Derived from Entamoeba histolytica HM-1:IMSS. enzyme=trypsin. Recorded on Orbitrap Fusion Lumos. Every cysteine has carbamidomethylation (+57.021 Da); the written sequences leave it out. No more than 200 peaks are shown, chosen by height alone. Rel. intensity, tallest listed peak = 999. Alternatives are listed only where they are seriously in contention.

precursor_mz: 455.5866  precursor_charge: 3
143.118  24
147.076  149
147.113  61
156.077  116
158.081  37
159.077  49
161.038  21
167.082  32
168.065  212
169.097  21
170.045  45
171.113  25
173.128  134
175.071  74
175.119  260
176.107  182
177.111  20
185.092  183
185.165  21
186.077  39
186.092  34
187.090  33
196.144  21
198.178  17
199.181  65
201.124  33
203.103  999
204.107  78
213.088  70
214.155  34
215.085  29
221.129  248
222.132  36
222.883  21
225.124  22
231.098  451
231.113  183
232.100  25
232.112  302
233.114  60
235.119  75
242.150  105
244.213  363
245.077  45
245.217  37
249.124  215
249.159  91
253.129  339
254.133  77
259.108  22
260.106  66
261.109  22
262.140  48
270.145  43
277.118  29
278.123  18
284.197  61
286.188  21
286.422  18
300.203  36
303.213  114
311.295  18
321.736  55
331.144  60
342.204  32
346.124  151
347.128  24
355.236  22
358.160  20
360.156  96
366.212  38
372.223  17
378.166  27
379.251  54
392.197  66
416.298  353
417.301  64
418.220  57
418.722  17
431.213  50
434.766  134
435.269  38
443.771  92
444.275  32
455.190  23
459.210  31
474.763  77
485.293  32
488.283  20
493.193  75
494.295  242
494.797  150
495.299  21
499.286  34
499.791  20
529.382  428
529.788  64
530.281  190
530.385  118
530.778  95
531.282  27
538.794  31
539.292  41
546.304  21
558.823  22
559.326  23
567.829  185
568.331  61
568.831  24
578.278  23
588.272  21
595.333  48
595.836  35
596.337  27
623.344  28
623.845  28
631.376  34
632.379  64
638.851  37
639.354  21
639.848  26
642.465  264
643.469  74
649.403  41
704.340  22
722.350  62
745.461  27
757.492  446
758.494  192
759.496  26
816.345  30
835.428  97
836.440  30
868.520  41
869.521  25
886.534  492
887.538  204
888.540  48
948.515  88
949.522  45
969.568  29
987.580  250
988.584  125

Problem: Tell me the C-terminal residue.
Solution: Arginine, R.

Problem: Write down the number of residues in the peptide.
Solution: 11 residues in total.

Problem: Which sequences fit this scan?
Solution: TEFTEDIILKR
Probability correct: 99%

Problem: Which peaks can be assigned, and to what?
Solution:
* 175.119 = y1
* 203.103 = a2
* 204.107 = a2 13C
* 213.088 = b2-18
* 221.129 = int FT-28
* 222.132 = int FT-28 13C
* 231.098 = b2
* 231.113 = int FT-18
* 232.100 = b2 13C
* 245.077 = int ED
* 249.124 = int FT
* 259.108 = int EF-18
* 277.118 = int EF
* 286.188 = y2-17
* 303.213 = y2
* 321.736 = y5^2+
* 342.204 = int DII
* 346.124 = int TED
* 347.128 = int TED 13C
* 358.160 = int EDI
* 360.156 = b3-18
* 378.166 = b3
* 379.251 = y6^2+
* 416.298 = y3
* 417.301 = y3 13C
* 434.766 = y7-18^2+
* 435.269 = y7-18^2+ 13C
* 443.771 = y7^2+
* 444.275 = y7^2+ 13C
* 459.210 = int TEDI
* 485.293 = y8-18^2+
* 493.193 = int FTED
* 494.295 = y8^2+
* 494.797 = y8^2+ 13C
* 495.299 = y8^2+ 13C2
* 529.382 = y4
* 530.385 = y4 13C
* 558.823 = y9-18^2+
* 559.326 = y9-18^2+ 13C
* 567.829 = y9^2+
* 568.331 = y9^2+ 13C
* 568.831 = y9^2+ 13C2
* 623.344 = y10-18^2+
* 623.845 = y10-18^2+ 13C
* 642.465 = y5
* 643.469 = y5 13C
* 757.492 = y6
* 758.494 = y6 13C
* 759.496 = y6 13C2
* 868.520 = y7-18
* 869.521 = y7-18 13C
* 886.534 = y7
* 887.538 = y7 13C
* 888.540 = y7 13C2
* 969.568 = y8-18
* 987.580 = y8
* 988.584 = y8 13C

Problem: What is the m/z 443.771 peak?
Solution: The peak at m/z 443.771 comes from y7^2+, that is, the last 7 residues (EDIILKR), charge 2+.

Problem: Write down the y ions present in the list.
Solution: y1, y2, y3, y4, y5, y6, y7, y8 and y9.

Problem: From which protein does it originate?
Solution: ADF-H domain-containing protein (EHI_118750, C4LYM3), residues 114 to 124.

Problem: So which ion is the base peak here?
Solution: What appears at m/z 203.103 is a2, namely the first 2 residues (TE), charge 1+, minus CO.